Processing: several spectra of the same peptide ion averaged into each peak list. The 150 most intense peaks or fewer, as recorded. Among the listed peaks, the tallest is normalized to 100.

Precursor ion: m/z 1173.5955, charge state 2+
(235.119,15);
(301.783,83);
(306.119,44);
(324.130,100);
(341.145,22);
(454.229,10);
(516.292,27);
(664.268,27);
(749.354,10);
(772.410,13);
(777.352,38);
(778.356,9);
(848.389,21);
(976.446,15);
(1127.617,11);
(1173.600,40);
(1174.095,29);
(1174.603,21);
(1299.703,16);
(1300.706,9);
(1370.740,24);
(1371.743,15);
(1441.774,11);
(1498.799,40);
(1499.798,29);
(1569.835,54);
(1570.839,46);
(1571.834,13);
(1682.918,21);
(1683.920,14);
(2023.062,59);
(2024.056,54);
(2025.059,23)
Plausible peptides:
1. GEHPNEIAGAATALLENAAPFPR | 90%
Modifications: none
Chemical formula: C103H160N30O33
Share of listed intensity explained: 91%
Backbone bonds with an ion: 10 of 22
Protein match: Bifunctional protein TrpGD (trpGD, P00904)
Position in protein: 246-268
Taxon: Escherichia coli
Peak annotations: int(HP) at 235.119 | b3-H2O at 306.119 | b3 at 324.130 | int(PNE) at 341.145 | int(PNEI) at 454.229 | y4 at 516.292 | b6 at 664.268 | a7 at 749.354 | y7 at 772.410 | b7 at 777.352 | b7 iso1 at 778.356 | b8 at 848.389 | b10 at 976.446 | y10 at 1127.617 | parent²⁺ at 1173.600 | parent²⁺ iso1 at 1174.095 | parent²⁺ iso2 at 1174.603 | y12 at 1299.703 | y12 iso1 at 1300.706 | y13 at 1370.740 | y13 iso1 at 1371.743 | y14 at 1441.774 | y15 at 1498.799 | y15 iso1 at 1499.798 | y16 at 1569.835 | y16 iso1 at 1570.839 | y16 iso2 at 1571.834 | y17 at 1682.918 | y17 iso1 at 1683.920 | y20 at 2023.062 | y20 iso1 at 2024.056 | y20 iso2 at 2025.059

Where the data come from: The material is from Escherichia coli. Fragmentation was done with HCD.